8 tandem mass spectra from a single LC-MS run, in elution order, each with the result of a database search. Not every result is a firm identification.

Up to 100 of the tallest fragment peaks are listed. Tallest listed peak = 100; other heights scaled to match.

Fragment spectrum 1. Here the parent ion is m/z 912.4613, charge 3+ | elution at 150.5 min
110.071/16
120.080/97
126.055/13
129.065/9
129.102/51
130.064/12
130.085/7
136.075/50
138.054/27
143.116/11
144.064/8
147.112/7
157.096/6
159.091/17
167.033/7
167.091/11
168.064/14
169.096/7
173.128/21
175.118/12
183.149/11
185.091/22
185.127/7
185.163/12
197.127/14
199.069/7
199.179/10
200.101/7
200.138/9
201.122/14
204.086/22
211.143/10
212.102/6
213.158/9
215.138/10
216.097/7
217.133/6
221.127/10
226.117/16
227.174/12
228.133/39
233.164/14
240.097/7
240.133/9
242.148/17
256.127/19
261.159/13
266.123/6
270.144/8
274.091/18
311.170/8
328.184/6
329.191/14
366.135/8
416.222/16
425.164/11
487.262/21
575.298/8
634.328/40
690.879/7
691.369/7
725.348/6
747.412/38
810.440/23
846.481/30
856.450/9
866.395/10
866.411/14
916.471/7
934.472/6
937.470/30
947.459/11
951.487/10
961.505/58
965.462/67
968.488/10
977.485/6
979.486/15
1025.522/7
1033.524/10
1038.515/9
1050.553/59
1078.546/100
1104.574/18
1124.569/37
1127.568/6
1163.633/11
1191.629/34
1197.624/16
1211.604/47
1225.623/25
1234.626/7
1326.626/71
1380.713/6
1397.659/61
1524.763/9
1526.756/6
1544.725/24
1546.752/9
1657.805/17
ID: H[Carbamidomethyl]ADKEDLVILFADSYDVLFASGPR [60%] / [Carbamidomethyl]-HADKEDLVILFADSYDVLFASGPR [10%] / another sequence or form [30%]
The site of the modification is ambiguous.
Marked peaks for the first candidate:
| m/z | ion |
|---|---|
| 110.071 | immonium H |
| 120.080 | immonium F |
| 136.075 | immonium Y |
| 167.091 | a1 |
| 175.118 | y1 |
| 185.163 | internal LV-CO |
| 199.179 | internal IL-CO |
| 200.101 | y4-NH3++ |
| 213.158 | internal LV |
| 216.097 | internal ASG |
| 227.174 | internal IL |
| 233.164 | internal LF-CO |
| 261.159 | internal LF |
| 266.123 | b2 |
| 328.184 | internal DLV |
| 329.191 | y3 |
| 416.222 | y4 |
| 487.262 | y5 |
| 634.328 | y6 |
| 747.412 | y7 |
| 846.481 | y8 |
| 866.395 | b7 |
| 937.470 | a8 |
| 947.459 | b8-H2O |
| 961.505 | y9 |
| 965.462 | b8 |
| 1050.553 | a9 |
| 1078.546 | b9 |
| 1124.569 | y10 |
| 1163.633 | a10 |
| 1191.629 | b10 |
| 1211.604 | y11 |
| 1326.626 | y12 |
| 1397.659 | y13 |
| 1524.763 | b13 |
| 1544.725 | y14 |
| 1657.805 | y15 |

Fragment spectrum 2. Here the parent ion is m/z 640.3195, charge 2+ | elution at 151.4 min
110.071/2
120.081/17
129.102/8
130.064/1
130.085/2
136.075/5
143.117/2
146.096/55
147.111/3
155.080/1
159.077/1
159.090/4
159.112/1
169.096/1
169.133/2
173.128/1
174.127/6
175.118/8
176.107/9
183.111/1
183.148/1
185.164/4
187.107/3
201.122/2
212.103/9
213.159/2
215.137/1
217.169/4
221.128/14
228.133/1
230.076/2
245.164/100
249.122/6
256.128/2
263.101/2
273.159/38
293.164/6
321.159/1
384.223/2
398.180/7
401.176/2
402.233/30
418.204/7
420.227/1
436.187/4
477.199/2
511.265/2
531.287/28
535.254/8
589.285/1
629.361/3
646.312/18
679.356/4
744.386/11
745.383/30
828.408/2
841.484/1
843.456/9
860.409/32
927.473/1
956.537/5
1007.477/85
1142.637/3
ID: [Delta:H(2)C(2)]-VFFDVDIGGER [80%] / another sequence or form [20%]
Marked peaks:
| m/z | ion |
|---|---|
| 120.081 | immonium F |
| 175.118 | y1 |
| 228.133 | internal IGG |
| 245.164 | a2 |
| 263.101 | internal FD |
| 273.159 | b2 |
| 401.176 | y4-NH3 |
| 418.204 | y4 |
| 420.227 | b3 |
| 477.199 | internal FDVD |
| 531.287 | y5 |
| 535.254 | b4 |
| 646.312 | y6 |
| 745.383 | y7 |
| 860.409 | y8 |
| 1007.477 | y9 |

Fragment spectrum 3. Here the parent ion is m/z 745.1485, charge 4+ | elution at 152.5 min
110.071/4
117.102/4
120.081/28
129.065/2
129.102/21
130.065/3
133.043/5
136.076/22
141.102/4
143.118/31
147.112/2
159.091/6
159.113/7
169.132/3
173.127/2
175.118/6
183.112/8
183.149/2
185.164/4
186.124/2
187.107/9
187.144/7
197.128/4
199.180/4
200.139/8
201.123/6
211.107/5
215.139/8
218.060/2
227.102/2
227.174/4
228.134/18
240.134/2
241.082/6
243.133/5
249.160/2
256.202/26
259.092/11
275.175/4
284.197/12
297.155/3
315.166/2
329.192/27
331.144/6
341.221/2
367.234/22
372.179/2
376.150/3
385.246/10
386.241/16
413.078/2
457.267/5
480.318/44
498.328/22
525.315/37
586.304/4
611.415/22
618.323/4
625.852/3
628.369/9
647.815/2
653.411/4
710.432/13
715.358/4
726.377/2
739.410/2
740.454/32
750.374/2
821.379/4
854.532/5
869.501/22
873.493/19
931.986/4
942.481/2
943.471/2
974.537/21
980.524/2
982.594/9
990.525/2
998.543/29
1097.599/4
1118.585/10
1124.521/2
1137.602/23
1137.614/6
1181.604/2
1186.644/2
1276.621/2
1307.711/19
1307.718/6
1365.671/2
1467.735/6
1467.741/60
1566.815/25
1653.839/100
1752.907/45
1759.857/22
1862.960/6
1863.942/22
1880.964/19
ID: [Carbamidomethyl]-IITILEEEVQVSVC[Carbamidomethyl]GLYTYGKPVPGR [75%] / another sequence or form [25%]
Marked peaks:
| m/z | ion |
|---|---|
| 133.043 | immonium C(cam) |
| 136.076 | immonium Y |
| 143.118 | a1 |
| 159.113 | internal VS-CO |
| 169.132 | internal PV-CO |
| 175.118 | y1 |
| 186.124 | internal GK |
| 187.107 | internal VS |
| 187.144 | internal IT-CO |
| 197.128 | internal PV |
| 199.180 | internal IL-CO |
| 200.139 | internal VQ-CO |
| 215.139 | internal IT |
| 218.060 | internal C[Carbamidomethyl]G |
| 227.174 | internal IL |
| 228.134 | internal VQ |
| 241.082 | internal EE-H2O |
| 243.133 | internal LE |
| 256.202 | a2 |
| 259.092 | internal EE |
| 284.197 | b2 |
| 297.155 | internal QVS-H2O |
| 315.166 | internal QVS |
| 329.192 | y3 |
| 331.144 | internal C[Carbamidomethyl]GL |
| 367.234 | b3-H2O |
| 372.179 | internal LEE |
| 385.246 | b3 |
| 457.267 | internal TILE |
| 480.318 | b4-H2O |
| 498.328 | b4 |
| 525.315 | y5 |
| 611.415 | b5 |
| 625.852 | y11++ |
| 653.411 | y6 |
| 710.432 | y7 |
| 740.454 | b6 |
| 869.501 | b7 |
| 873.493 | y8 |
| 931.986 | y17-H2O++ |
| 974.537 | y9 |
| 980.524 | b8-H2O |
| 990.525 | y18++ |
| 998.543 | b8 |
| 1097.599 | b9 |
| 1137.602 | y10 |
| 1307.711 | y12 |
| 1467.741 | y13 |
| 1566.815 | y14 |
| 1653.839 | y15 |
| 1752.907 | y16 |
| 1862.960 | y17-H2O |
| 1863.942 | y17-NH3 |
| 1880.964 | y17 |

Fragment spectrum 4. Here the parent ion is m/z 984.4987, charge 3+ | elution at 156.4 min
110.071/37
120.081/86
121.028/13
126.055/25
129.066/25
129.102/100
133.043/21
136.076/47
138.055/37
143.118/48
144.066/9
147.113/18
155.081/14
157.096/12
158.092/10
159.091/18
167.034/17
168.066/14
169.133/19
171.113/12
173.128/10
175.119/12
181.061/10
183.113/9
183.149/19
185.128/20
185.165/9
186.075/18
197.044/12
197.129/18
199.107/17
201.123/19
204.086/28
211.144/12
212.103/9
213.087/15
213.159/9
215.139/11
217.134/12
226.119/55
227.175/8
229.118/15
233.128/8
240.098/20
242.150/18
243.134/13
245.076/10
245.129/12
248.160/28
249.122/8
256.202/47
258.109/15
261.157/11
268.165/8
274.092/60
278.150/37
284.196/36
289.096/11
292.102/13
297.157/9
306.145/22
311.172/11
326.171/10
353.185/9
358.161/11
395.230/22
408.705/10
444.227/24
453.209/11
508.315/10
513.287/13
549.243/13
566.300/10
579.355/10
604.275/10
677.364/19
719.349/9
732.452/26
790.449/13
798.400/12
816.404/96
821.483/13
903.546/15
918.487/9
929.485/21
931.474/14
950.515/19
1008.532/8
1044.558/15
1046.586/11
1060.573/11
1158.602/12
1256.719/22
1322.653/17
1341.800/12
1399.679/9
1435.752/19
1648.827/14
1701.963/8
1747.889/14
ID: [Carbamidomethyl]-TFFILHDINSDGVLDEQELEALFTK [70%] / another sequence or form [30%]
Marked peaks:
| m/z | ion |
|---|---|
| 110.071 | immonium H |
| 120.081 | immonium F |
| 129.102 | y1-H2O |
| 147.113 | y1 |
| 248.160 | y2 |
| 278.150 | a2 |
| 306.145 | b2 |
| 358.161 | internal LDE |
| 395.230 | y3 |
| 453.209 | b3 |
| 508.315 | y4 |
| 566.300 | b4 |
| 579.355 | y5 |
| 821.483 | y7 |
| 931.474 | b7 |
| 950.515 | y8 |
| 1044.558 | b8 |
| 1060.573 | y9-H2O |
| 1158.602 | b9 |
| 1322.653 | y11 |
| 1399.679 | b12-H2O |
| 1435.752 | y12 |

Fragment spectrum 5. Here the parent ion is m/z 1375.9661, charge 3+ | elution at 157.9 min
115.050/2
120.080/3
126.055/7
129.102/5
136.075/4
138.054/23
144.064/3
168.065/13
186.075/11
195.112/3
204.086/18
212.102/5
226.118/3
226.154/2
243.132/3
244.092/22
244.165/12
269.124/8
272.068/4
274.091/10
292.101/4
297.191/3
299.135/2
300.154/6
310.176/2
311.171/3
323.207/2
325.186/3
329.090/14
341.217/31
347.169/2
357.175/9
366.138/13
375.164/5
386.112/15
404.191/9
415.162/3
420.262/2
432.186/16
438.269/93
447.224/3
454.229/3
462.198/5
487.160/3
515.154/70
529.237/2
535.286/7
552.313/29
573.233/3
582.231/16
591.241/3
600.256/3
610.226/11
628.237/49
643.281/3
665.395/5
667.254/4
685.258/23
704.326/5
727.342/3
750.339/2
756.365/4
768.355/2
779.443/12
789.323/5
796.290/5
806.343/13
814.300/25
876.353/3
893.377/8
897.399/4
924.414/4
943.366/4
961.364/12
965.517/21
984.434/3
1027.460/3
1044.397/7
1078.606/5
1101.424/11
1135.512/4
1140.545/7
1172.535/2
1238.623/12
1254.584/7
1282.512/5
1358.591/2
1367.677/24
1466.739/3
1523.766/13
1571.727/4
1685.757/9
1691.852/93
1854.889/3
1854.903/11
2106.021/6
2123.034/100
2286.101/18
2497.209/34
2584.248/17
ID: QC[Carbamidomethyl]GGELGEFTGYIESPNYPGNYPAGVEC[Carbamidomethyl]IWNINPPPK via the M+1 peak [90%] / Q[Deamidated]C[Carbamidomethyl]GGELGEFTGYIESPNYPGNYPAGVEC[Carbamidomethyl]IWNINPPPK [5%]
The 1 Da shift has two readings: isotope or deamidation.
Explained intensity: 76%; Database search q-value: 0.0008; Organism: Homo sapiens
Marked peaks for the first candidate:
| m/z | ion |
|---|---|
| 115.050 | internal GG |
| 120.080 | immonium F |
| 129.102 | y1-H2O |
| 136.075 | immonium Y |
| 195.112 | internal PP |
| 212.102 | internal PN |
| 226.118 | internal PAG |
| 226.154 | y2-H2O |
| 243.132 | internal EL |
| 244.092 | internal GGE |
| 244.165 | y2 |
| 269.124 | internal PGN |
| 272.068 | b2-NH3 |
| 299.135 | internal SPN |
| 300.154 | internal GEL |
| 323.207 | y3-H2O |
| 325.186 | internal INP |
| 329.090 | b3-NH3 |
| 341.217 | y3 |
| 357.175 | internal GGEL |
| 375.164 | internal PNY |
| 386.112 | b4-NH3 |
| 420.262 | y4-H2O |
| 432.186 | internal NYPG |
| 438.269 | y4 |
| 447.224 | internal LGEF |
| 454.229 | internal PAGVE |
| 462.198 | internal SPNY |
| 515.154 | b5-NH3 |
| 529.237 | internal PNYPG |
| 535.286 | y5-NH3 |
| 552.313 | y5 |
| 628.237 | b6-NH3 |
| 643.281 | internal PNYPGN |
| 665.395 | y6 |
| 685.258 | b7-NH3 |
| 779.443 | y7 |
| 814.300 | b8-NH3 |
| 961.364 | b9-NH3 |
| 965.517 | y8 |
| 1078.606 | y9 |
| 1238.623 | y10 |
| 1282.512 | b12-NH3 |
| 1367.677 | y11 |
| 1466.739 | y12 |
| 1523.766 | y13 |
| 1691.852 | y15 |
| 1854.903 | y16 |
| 2106.021 | y19-NH3 |
| 2123.034 | y19 |
| 2286.101 | y20 |
| 2497.209 | y22 |
| 2584.248 | y23 |

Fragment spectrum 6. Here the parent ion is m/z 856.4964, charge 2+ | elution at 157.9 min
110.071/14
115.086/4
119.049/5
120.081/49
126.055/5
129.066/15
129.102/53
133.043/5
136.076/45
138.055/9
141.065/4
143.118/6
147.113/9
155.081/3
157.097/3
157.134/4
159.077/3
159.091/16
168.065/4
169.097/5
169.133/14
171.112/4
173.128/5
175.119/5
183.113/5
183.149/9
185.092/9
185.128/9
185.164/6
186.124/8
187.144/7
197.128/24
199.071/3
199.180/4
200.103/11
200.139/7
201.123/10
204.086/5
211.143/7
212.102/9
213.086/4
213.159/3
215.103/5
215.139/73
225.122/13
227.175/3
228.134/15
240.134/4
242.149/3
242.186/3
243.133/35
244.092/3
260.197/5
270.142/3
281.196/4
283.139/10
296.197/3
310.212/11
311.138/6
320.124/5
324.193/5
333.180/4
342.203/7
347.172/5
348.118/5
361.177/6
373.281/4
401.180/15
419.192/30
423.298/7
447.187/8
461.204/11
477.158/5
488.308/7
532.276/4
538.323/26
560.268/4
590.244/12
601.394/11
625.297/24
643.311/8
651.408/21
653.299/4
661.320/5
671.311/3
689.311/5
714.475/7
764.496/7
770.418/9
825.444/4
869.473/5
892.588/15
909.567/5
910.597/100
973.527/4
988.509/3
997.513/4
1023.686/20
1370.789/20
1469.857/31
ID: EIVD[Dehydrated]SYLPVILDIIK [80%] / EIVDS[Dehydrated]YLPVILDIIK [5%]
The site of the modification is ambiguous.
Organism: Homo sapiens
Marked peaks for the first candidate:
| m/z | ion |
|---|---|
| 129.102 | y1-H2O |
| 136.076 | immonium Y |
| 147.113 | y1 |
| 215.139 | a2 |
| 225.122 | b2-H2O |
| 242.186 | y2-H2O |
| 243.133 | b2 |
| 260.197 | y2 |
| 310.212 | internal LPV |
| 324.193 | b3-H2O |
| 342.203 | b3 |
| 348.118 | internal D[Dehydrated]SY |
| 373.281 | y3 |
| 423.298 | internal LPVI |
| 447.187 | internal VD[Dehydrated]SY |
| 461.204 | internal D[Dehydrated]SYL |
| 488.308 | y4 |
| 538.323 | internal PVILD |
| 601.394 | y5 |
| 651.408 | internal PVILDI |
| 661.320 | a6 |
| 671.311 | b6-H2O |
| 689.311 | b6 |
| 714.475 | y6 |
| 892.588 | y8-H2O |
| 910.597 | y8 |
| 1023.686 | y9 |
| 1370.789 | y12 |
| 1469.857 | y13 |

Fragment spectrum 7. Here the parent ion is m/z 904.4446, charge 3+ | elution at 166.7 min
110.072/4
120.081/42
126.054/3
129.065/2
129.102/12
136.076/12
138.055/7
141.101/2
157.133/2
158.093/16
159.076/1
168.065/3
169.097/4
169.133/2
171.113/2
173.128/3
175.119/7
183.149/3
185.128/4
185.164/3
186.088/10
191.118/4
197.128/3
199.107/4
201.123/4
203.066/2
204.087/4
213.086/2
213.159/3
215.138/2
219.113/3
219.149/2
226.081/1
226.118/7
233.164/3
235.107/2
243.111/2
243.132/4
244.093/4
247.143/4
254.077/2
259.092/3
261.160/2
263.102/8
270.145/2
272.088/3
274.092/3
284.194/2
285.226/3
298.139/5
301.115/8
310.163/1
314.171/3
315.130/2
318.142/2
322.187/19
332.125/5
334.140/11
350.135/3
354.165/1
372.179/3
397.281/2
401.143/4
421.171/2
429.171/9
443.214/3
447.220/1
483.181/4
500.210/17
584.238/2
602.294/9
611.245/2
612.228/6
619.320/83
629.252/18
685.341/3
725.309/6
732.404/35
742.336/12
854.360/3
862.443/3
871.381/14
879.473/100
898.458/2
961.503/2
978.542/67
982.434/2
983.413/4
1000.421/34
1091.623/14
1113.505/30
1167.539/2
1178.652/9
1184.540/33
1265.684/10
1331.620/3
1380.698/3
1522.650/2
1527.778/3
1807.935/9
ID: [Carbamidomethyl]-GADQAELEEIAFDSSLVFIPAEFR [65%] / another sequence or form [35%]
Marked peaks:
| m/z | ion |
|---|---|
| 120.081 | immonium F |
| 141.101 | internal PA-CO |
| 157.133 | internal IA-CO |
| 158.093 | a2 |
| 169.097 | internal PA |
| 173.128 | internal SL-CO |
| 175.119 | y1 |
| 185.128 | internal IA |
| 185.164 | internal LV-CO |
| 186.088 | b2 |
| 191.118 | internal AF-CO |
| 201.123 | internal SL |
| 203.066 | internal DS |
| 213.159 | internal LV |
| 215.138 | internal EL-CO |
| 219.113 | internal AF |
| 219.149 | internal VF-CO |
| 226.118 | y3++ |
| 233.164 | internal FI-CO |
| 235.107 | internal FD-CO |
| 243.132 | internal EL |
| 244.093 | internal DQ |
| 247.143 | internal VF |
| 259.092 | internal EE |
| 261.160 | internal FI |
| 263.102 | internal FD |
| 298.139 | internal PAE |
| 301.115 | b3 |
| 310.163 | y5++ |
| 314.171 | internal AEL |
| 315.130 | internal ADQ |
| 322.187 | y2 |
| 332.125 | internal FDS-H2O |
| 334.140 | internal AFD |
| 350.135 | internal FDS |
| 354.165 | internal ELE-H2O |
| 372.179 | internal ELE |
| 421.171 | internal AFDS |
| 429.171 | b4 |
| 443.214 | internal AELE |
| 483.181 | b5-NH3 |
| 500.210 | b5 |
| 602.294 | y5-NH3 |
| 611.245 | b6-H2O |
| 612.228 | b6-NH3 |
| 619.320 | y5 |
| 629.252 | b6 |
| 725.309 | b7-NH3 |
| 732.404 | y6 |
| 742.336 | b7 |
| 854.360 | b8-NH3 |
| 862.443 | y7-NH3 |
| 871.381 | b8 |
| 879.473 | y7 |
| 978.542 | y8 |
| 1000.421 | b9 |
| 1091.623 | y9 |
| 1113.505 | b10 |
| 1178.652 | y10 |
| 1184.540 | b11 |
| 1265.684 | y11 |
| 1331.620 | b12 |
| 1527.778 | y13 |

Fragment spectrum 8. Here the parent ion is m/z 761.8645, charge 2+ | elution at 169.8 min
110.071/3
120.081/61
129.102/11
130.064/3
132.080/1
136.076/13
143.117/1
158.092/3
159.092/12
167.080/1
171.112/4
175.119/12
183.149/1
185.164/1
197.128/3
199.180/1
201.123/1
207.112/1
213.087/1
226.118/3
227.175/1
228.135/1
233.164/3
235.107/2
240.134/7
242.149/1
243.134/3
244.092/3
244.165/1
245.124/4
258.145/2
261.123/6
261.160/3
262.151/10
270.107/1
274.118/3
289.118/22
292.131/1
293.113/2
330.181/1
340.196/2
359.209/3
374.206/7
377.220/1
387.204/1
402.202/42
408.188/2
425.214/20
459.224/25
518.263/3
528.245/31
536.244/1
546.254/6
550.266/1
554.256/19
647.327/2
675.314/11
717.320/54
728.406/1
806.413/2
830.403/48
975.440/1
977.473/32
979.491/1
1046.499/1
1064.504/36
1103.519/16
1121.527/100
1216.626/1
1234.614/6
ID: not identified

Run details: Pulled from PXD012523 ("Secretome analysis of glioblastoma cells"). Species: Homo sapiens. Conditions of this sample: strain: LN308 glioblastoma cell line; material: conditioned medium (secretome); medium: serum-free DMEM; extract: ethanol-precipitated proteins, tryptic digest. Cleavage enzyme: trypsin. Instrument: Q Exactive.